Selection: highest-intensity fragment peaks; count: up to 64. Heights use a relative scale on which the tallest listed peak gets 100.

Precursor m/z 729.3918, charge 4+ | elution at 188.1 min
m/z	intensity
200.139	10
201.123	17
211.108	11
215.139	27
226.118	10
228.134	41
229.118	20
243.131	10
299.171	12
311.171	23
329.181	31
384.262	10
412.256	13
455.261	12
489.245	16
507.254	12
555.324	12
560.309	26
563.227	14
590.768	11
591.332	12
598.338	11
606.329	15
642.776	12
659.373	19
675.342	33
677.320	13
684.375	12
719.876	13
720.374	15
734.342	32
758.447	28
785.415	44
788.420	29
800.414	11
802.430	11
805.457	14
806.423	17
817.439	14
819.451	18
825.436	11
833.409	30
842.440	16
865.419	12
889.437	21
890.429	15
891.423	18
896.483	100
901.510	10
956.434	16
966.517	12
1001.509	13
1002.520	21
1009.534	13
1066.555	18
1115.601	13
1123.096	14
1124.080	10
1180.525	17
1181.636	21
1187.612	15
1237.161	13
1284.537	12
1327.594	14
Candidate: LNTIVELNSNTINK(+57.02)YELITETGHLK
Reliability: possible, 45%
Runners-up: LNTIVELNSNTINKYE(+57.02)LITETGHLK (unlikely, 20%)
Observed mass: 2913.538 Da
Peak assignments (first sequence):
200.139  a2
211.108  b2-NH3
228.134  b2
311.171  b3-H2O
329.181  b3
555.324  y5
606.329  y15(3+)
684.375  y6
785.415  y7
896.483  y23(3+)
966.517  b9-H2O
1009.534  y17(2+)
1066.555  y18(2+)
1123.096  y19(2+)
1181.636  b11-H2O
1187.612  y20(2+)
1237.161  y21(2+)

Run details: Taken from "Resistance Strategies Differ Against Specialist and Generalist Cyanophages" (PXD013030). Sample conditions: organism: Synechococcus; treatment: uninfected. For digestion, trypsin was used. The mass spectrometer used was Q Exactive, with HCD as the fragmentation method.